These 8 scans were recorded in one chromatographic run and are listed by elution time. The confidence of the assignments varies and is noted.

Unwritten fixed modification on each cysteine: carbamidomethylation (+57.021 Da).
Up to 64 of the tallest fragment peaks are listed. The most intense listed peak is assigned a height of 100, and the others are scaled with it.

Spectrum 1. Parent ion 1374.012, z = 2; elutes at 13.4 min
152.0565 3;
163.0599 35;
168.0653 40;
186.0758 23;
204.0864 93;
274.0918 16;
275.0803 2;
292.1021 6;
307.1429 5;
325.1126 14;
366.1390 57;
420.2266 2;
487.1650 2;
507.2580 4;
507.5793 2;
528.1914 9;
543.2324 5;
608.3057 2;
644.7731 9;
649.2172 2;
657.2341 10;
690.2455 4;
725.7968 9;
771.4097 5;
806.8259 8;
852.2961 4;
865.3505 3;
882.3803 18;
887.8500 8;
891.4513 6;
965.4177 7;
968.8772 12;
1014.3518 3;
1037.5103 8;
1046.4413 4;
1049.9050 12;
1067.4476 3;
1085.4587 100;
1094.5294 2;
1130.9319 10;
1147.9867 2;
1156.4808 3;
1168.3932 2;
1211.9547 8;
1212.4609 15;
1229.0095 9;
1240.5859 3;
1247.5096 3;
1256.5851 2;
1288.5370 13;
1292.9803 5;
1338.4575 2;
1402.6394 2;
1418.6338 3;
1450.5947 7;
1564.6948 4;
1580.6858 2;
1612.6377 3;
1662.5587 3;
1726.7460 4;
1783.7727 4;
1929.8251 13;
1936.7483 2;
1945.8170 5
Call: CNTSLCK carrying about 1865 Da of N-glycan of unsettled composition (high)
Ion assignments: 168.07 = oxonium HexNAc-2H2O, 186.08 = oxonium HexNAc-H2O, 204.09 = oxonium HexNAc, 275.08 = b2, 307.14 = y2, 366.14 = oxonium HexHexNAc, 420.23 = y3, 507.26 = y4, 528.19 = oxonium Hex2HexNAc, 543.23 = Y1^2, 608.31 = y5, 644.77 = Y2^2, 725.80 = Y3^2, 806.83 = Y4^2, 882.38 = Y0, 887.85 = Y5^2, 1085.46 = Y1, 1288.54 = Y2, 1450.59 = Y3, 1612.64 = Y4

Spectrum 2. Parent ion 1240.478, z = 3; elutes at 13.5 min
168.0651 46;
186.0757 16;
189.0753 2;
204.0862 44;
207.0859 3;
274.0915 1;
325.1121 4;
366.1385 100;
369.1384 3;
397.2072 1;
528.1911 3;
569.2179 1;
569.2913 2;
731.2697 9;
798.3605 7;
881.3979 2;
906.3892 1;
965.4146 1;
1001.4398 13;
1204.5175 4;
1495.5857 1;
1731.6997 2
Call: NDTASYK plus an N-glycan near 2920 Da; its composition is open, taking the precursor as the M+1 isotope peak (high)
Ion assignments: 168.07 = oxonium HexNAc-2H2O, 186.08 = oxonium HexNAc-H2O, 204.09 = oxonium HexNAc, 274.09 = oxonium NeuAc-H2O, 366.14 = oxonium HexHexNAc, 397.21 = y3, 528.19 = oxonium Hex2HexNAc, 569.29 = y5, 798.36 = Y0, 1001.44 = Y1, 1204.52 = Y2

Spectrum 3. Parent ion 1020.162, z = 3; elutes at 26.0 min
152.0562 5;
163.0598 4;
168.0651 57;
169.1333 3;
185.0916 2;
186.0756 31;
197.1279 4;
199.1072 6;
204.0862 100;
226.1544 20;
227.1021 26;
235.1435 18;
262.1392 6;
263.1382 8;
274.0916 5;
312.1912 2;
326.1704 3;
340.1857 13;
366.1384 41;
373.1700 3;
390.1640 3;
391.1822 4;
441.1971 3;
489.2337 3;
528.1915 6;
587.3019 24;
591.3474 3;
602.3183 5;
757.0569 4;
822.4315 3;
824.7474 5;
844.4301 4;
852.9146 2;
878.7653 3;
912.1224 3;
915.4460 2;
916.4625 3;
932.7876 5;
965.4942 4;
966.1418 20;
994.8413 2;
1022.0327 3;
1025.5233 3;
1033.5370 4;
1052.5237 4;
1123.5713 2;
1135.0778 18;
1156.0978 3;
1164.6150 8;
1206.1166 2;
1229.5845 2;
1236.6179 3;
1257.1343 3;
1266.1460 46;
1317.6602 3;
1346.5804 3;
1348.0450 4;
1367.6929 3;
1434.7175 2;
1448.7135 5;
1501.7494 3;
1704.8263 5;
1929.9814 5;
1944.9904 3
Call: VYPELPKPSISSN[Glycan:HexNAc2Hex2]NSKPVEDK (high)
Calculated mass: 3057.4653 Da
Ion assignments: 168.07 = oxonium HexNAc-2H2O, 169.13 = int. PV-28, 185.09 = int. PS, 186.08 = oxonium HexNAc-H2O, 197.13 = int. PV, 199.11 = int. PE-28, 204.09 = oxonium HexNAc, 226.15 = int. PK, 227.10 = int. PE, 235.14 = a2, 262.14 = y2, 263.14 = b2, 326.17 = int. PVE, 340.19 = int. PEL, 366.14 = oxonium HexHexNAc, 373.17 = y3-18, 390.16 = int. YPE, 391.18 = y3, 441.20 = int. PVED, 489.23 = b4, 528.19 = oxonium Hex2HexNAc, 587.30 = y5, 602.32 = b5, 844.43 = Y1^3, 912.12 = Y2^3, 916.46 = y8, 966.14 = Y3^3, 1025.52 = b19-17^2, 1033.54 = y19^2, 1164.62 = Y0^2, 1266.15 = Y1^2, 1317.66 = y12, 1367.69 = Y2^2, 1448.71 = Y3^2, 1501.75 = y14

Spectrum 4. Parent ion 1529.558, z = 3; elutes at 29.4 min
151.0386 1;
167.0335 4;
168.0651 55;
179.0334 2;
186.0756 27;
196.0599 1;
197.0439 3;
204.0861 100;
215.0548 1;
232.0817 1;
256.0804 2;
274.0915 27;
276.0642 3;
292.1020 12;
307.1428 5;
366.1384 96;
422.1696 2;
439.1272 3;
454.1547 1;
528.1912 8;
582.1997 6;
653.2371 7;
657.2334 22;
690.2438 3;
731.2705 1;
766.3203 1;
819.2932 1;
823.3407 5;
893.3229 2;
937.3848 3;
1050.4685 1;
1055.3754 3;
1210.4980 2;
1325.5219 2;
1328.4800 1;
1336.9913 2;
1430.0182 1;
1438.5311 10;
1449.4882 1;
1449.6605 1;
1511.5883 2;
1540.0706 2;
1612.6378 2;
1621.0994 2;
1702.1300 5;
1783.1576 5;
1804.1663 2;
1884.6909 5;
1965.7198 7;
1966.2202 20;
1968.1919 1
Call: CDYYGCN[Glycan:HexNAc4Hex5NeuAc1]QTADDCLNGLACDCK (high)
Calculated mass: 4585.6476 Da
Ion assignments: 168.07 = oxonium HexNAc-2H2O, 186.08 = oxonium HexNAc-H2O, 204.09 = oxonium HexNAc, 274.09 = oxonium NeuAc-H2O, 276.06 = b2, 292.10 = oxonium NeuAc, 307.14 = y2, 366.14 = oxonium HexHexNAc, 422.17 = y3, 439.13 = b3, 528.19 = oxonium Hex2HexNAc, 582.20 = y4, 653.24 = y5, 657.23 = oxonium HexHexNAcNeuAc, 766.32 = y6, 823.34 = y7, 937.38 = y8, 1050.47 = y9, 1210.50 = y10, 1325.52 = y11, 1336.99 = Y0^2, 1438.53 = Y1^2, 1511.59 = y13, 1540.07 = Y2^2, 1612.64 = y14, 1621.10 = Y3^2, 1702.13 = Y4^2, 1783.16 = Y5^2

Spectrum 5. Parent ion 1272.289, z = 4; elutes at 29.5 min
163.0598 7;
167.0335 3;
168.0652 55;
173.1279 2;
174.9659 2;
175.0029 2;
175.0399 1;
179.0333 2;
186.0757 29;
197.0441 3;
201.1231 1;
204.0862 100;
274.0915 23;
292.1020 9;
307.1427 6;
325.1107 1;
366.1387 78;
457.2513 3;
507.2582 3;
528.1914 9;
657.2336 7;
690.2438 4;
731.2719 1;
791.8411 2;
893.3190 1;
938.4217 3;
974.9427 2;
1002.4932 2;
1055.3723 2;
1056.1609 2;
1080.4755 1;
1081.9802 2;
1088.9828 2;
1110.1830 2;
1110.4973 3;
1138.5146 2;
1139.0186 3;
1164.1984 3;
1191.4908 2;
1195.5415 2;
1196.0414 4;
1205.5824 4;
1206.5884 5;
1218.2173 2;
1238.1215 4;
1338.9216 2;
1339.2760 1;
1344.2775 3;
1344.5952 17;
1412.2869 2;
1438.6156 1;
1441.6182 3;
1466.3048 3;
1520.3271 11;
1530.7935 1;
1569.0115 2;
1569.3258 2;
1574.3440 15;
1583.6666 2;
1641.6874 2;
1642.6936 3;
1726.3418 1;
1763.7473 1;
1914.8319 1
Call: not identified

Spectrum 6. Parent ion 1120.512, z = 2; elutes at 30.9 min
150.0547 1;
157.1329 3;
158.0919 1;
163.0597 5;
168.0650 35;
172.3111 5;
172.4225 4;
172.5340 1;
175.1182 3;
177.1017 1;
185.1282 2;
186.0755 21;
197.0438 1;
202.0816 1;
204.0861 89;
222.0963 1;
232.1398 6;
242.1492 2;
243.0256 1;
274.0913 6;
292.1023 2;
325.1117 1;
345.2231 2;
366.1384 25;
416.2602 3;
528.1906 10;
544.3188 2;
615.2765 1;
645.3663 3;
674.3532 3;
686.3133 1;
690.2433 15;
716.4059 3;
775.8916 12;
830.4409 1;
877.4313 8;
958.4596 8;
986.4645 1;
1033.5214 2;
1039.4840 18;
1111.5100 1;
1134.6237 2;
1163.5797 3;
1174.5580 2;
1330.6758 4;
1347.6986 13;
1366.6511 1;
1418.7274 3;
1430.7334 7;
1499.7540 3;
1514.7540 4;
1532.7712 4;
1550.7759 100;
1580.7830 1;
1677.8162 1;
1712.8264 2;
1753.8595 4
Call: ALGFENATQALGR carrying about 892 Da of N-glycan of unsettled composition (high)
Ion assignments: 157.13 = a2, 158.09 = y1-17, 168.07 = oxonium HexNAc-2H2O, 175.12 = y1, 185.13 = b2, 186.08 = oxonium HexNAc-H2O, 204.09 = oxonium HexNAc, 232.14 = y2, 242.15 = b3, 345.22 = y3, 366.14 = oxonium HexHexNAc, 416.26 = y4, 528.19 = oxonium Hex2HexNAc, 544.32 = y5, 615.28 = b6-17, 645.37 = y6, 674.35 = Y0^2, 686.31 = b7-17, 716.41 = y7, 775.89 = Y1^2, 830.44 = y8, 877.43 = Y2^2, 958.46 = Y3^2, 986.46 = b10-17, 1039.48 = Y4^2, 1163.58 = y11, 1347.70 = Y0, 1550.78 = Y1, 1753.86 = Y2

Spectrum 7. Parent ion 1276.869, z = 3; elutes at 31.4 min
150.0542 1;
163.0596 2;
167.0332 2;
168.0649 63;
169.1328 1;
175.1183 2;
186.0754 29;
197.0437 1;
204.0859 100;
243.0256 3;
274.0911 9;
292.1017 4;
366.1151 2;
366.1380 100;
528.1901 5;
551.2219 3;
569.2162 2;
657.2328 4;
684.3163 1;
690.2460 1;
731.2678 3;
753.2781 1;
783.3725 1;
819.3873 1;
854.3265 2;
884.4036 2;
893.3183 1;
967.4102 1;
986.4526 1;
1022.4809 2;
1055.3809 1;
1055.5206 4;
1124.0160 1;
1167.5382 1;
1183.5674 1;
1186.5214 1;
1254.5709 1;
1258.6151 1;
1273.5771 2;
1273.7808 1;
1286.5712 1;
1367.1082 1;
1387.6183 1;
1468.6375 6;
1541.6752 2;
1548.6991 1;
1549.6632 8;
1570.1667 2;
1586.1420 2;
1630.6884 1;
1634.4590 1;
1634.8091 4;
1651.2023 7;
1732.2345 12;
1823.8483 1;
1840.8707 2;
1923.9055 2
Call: YLPVNSSLLTSDCSER carrying about 1988 Da of N-glycan of unsettled composition (high)
Ion assignments: 168.06 = oxonium HexNAc-2H2O, 175.12 = y1, 186.08 = oxonium HexNAc-H2O, 204.09 = oxonium HexNAc, 366.14 = oxonium HexHexNAc, 528.19 = oxonium Hex2HexNAc, 551.22 = y4, 753.28 = y6, 854.33 = y7, 967.41 = y8, 1022.48 = Y1^2, 1124.02 = Y2^2, 1840.87 = Y0

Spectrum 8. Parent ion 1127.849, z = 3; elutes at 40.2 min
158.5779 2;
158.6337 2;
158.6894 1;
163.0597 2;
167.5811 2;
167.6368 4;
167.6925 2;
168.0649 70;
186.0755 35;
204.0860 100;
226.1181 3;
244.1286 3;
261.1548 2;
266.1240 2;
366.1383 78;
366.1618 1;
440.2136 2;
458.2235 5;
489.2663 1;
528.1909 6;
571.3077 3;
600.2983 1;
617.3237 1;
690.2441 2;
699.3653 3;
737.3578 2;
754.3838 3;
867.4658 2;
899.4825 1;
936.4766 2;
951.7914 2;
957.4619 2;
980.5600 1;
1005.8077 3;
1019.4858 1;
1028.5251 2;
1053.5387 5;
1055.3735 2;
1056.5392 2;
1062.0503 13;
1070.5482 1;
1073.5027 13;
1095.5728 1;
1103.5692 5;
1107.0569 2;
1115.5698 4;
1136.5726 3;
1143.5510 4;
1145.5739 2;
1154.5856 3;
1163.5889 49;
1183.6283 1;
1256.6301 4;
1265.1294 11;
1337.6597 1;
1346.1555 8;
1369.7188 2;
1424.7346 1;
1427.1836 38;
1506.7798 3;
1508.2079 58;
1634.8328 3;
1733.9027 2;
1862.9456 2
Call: VDKDLQSLEDILHQVEN[Glycan:HexNAc3Hex4]K isolated at M+1 (high)
Calculated mass: 3379.5400 Da
Ion assignments: 168.06 = oxonium HexNAc-2H2O, 186.08 = oxonium HexNAc-H2O, 204.09 = oxonium HexNAc, 244.13 = y2-17, 261.15 = y2, 266.12 = int. HQ, 366.14 = oxonium HexHexNAc, 440.21 = b4-18, 458.22 = b4, 489.27 = y4, 528.19 = oxonium Hex2HexNAc, 571.31 = b5, 600.30 = y5-17, 617.32 = y5, 699.37 = b6, 737.36 = y6-17, 754.38 = y6, 867.47 = y7, 899.48 = b8, 951.79 = Y4^3, 1005.81 = Y5^3, 1028.53 = b9, 1062.05 = Y0^2, 1095.57 = y9, 1143.55 = b10, 1163.59 = Y1^2, 1256.63 = b11, 1265.13 = Y2^2, 1346.16 = Y3^2, 1369.72 = b12, 1424.73 = y12, 1427.18 = Y4^2, 1506.78 = b13, 1508.21 = Y5^2, 1634.83 = b14, 1733.90 = b15, 1862.95 = b16

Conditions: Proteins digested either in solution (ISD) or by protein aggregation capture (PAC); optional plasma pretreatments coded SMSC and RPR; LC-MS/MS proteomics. Proteins were cut into peptides with trypsin. Ion dissociation was performed by HCD.